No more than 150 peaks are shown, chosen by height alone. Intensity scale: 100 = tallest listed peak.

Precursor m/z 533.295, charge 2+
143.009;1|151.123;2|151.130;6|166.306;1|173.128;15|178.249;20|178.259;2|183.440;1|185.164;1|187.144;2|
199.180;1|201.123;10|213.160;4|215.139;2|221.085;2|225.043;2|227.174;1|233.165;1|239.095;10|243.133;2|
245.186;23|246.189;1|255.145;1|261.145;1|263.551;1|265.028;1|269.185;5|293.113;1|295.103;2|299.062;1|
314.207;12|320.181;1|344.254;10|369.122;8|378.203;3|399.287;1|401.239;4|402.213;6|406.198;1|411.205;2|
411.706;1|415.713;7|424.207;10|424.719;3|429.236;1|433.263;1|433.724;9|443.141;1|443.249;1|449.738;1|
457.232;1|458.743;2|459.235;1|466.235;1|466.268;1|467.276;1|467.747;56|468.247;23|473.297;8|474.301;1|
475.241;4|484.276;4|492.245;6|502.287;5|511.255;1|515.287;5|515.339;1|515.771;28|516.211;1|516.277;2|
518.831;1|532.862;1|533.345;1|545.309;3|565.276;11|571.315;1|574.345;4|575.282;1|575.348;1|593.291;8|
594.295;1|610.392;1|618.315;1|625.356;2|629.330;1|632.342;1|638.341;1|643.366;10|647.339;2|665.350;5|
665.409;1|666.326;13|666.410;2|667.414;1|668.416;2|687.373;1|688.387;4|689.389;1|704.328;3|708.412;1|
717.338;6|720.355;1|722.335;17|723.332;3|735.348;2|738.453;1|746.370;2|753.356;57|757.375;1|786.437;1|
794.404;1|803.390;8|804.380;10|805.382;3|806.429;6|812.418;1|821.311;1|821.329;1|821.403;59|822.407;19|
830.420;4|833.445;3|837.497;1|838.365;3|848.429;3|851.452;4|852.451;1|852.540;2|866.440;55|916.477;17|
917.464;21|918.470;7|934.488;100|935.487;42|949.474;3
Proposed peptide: TLYNTEVLL
Probability: 0.99
Modified residues: none
Theoretical neutral mass: 1064.5754 Da
Matched intensity: 44%
Cleavages seen: 7 of 8
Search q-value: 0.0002
Source protein: Friend leukemia integration 1 transcription factor (FLI1, Q01543)
Residues: 180-188
Precursor neutral mass: 1064.575 Da
Residues whose order the peaks leave open: T1-L2
What each peak is:
245.186	y2
344.254	y3
473.297	y4
574.345	y5
688.387	y6
851.452	y7
215.139	b2
378.203	b3
492.245	b4
593.291	b5
722.335	b6
821.403	b7
934.488	b8
227.174	y2-H2O
833.445	y7-H2O
575.282	b5-H2O
704.328	b6-H2O
803.390	b7-H2O
804.380	b7-NH3
916.477	b8-H2O
917.464	b8-NH3
187.144	a2
185.164	int VL-CO
213.160	int VL
443.249	int TEVL
246.189	y2 iso1
474.301	y4 iso1
575.348	y5 iso1
594.295	b5 iso1
689.389	y6 iso1
723.332	b6 iso1
805.382	b7-NH3 iso1
822.407	b7 iso1
852.451	y7 iso1
918.470	b8-NH3 iso1
935.487	b8 iso1

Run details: This sample is of Homo sapiens origin. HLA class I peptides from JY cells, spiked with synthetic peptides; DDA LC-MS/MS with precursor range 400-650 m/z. Experimental condition: strain: JY cell line. These peptides were analyzed without prior protease digestion. Acquired with CID fragmentation.